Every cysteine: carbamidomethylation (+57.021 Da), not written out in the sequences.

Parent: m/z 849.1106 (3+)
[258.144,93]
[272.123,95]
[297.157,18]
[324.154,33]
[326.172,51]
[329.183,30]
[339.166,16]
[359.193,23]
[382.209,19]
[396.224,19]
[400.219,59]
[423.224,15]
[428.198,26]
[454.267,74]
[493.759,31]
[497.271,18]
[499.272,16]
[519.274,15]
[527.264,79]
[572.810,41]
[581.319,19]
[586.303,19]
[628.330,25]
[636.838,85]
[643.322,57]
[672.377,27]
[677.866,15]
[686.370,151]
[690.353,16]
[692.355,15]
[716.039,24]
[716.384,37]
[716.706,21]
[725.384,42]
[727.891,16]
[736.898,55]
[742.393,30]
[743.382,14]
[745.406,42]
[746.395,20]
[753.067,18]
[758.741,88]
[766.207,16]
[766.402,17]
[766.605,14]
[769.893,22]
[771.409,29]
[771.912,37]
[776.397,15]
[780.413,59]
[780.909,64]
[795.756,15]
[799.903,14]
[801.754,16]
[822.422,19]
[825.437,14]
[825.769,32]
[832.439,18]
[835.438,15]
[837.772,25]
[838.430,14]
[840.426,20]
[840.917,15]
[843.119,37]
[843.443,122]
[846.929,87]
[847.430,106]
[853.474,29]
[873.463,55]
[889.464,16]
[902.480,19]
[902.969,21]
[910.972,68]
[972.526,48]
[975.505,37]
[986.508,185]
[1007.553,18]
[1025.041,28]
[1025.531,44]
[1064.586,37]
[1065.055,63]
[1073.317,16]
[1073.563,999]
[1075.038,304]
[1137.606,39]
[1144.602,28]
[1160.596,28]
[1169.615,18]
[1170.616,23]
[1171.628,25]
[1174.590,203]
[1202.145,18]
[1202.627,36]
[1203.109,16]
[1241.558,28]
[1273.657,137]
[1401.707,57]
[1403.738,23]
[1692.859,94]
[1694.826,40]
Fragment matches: 586.303 y(4)+ | 643.322 y(5)+ +G | 742.393 y(6)+ +V | 889.464 y(7)+ +F | 986.508 y(8)+ +P | 493.759 y(8)++ | 1174.590 y(10)+ +TS | 1273.657 y(11)+ +V | 1401.707 y(12)+ +Q | 769.893 y(13)++ +H | 1692.859 y(15)+ +PG | 846.929 y(15)++ | 910.972 y(16)++ +K | 975.505 y(17)++ +E | 1025.041 y(18)++ +V | 1137.606 y(20)++ +KP | 758.741 y(20)+++ | 1202.145 y(21)++ +E | 801.754 y(21)+++ | 825.437 y(22)+++ +A | 272.123 b(3)+ +AAE | 400.219 b(4)+ +K | 497.271 b(5)+ +P | 725.384 b(7)+ +VE | 853.474 b(8)+ +K | 1007.553 b(10)+ +PG | 1144.602 b(11)+ +H | 572.810 b(11)++ | 636.838 b(12)++ +Q | 686.370 b(13)++ +V | 736.898 b(14)++ +T | 780.413 b(15)++ +S | 902.480 b(17)++ +PF | 692.355 y(12)-H2O++ | 838.430 y(15)-NH3++ | 1065.055 y(19)-NH3++ | 382.209 b(4)-H2O+ | 628.330 b(12)-NH3++ | 677.866 b(13)-NH3++ | 727.891 b(14)-H2O++ | 771.409 b(15)-H2O++ | 771.912 b(15)-NH3++ | 843.119 p-H2O+++ | 843.443 p-NH3+++ | 258.144 internal-EK | 326.172 internal-PVE | 329.183 internal-AEK | 454.267 internal-EKPV | 780.909 b(15)++ isotope | 825.769 y(22)+++ isotope | 847.430 y(15)++ isotope
Peptide call: AAEKPVEKPGHQVTSPFVGTFYR
Certainty: 99%
PTMs: none
Molecular formula: C117H177N31O33
Calculated mass: 2544.3125 Da
Mass error: -1.0 ppm
Cleavages seen: 18 of 22
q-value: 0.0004
Neutral mass: 2544.310 Da
Cleavage: one end was not made by the enzyme

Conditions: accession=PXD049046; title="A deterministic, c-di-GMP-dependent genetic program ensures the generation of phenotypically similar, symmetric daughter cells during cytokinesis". Organism(s): Myxococcus xanthus. Sample details: material: cells; treatment: biotin 100 µM and cephalexin 35 µg/ml; time: 4 h; medium: 1% CTT liquid medium; extract: streptavidin enrichment of biotinylated proteins, on-bead tryptic digest. The enzyme used for digestion was trypsin. Note that the data were acquired on Orbitrap Exploris 480 with HCD fragmentation.